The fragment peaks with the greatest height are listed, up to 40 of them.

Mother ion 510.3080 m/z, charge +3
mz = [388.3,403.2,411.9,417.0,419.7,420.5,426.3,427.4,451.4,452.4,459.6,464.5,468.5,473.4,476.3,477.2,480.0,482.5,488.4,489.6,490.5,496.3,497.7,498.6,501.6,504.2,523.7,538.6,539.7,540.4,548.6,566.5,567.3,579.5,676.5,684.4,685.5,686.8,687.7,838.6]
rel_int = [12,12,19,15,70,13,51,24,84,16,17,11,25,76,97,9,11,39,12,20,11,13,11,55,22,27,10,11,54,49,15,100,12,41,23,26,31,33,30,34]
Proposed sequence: VHNLLVSSLDK[TMTpro]
How sure: 0.60
Other candidates: none in contention
Observed mass: 1527.902 Da
Peaks accounted for:
- b8-H2O^2+, 417.0
- y1, 451.4
- y1 isotope, 452.4
- b9^2+, 482.5
- b10^2+, 539.7
- y2, 566.5
- y2 isotope, 567.3
- b6, 676.5

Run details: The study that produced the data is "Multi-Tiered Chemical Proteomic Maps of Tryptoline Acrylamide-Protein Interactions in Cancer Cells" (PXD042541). Biological source: Homo sapiens. The sample: strain: Ramos; material: cells. Proteins were cut into peptides with trypsin. Fragmentation = CID. MS2 resolution: low (0.5 m/z tolerance).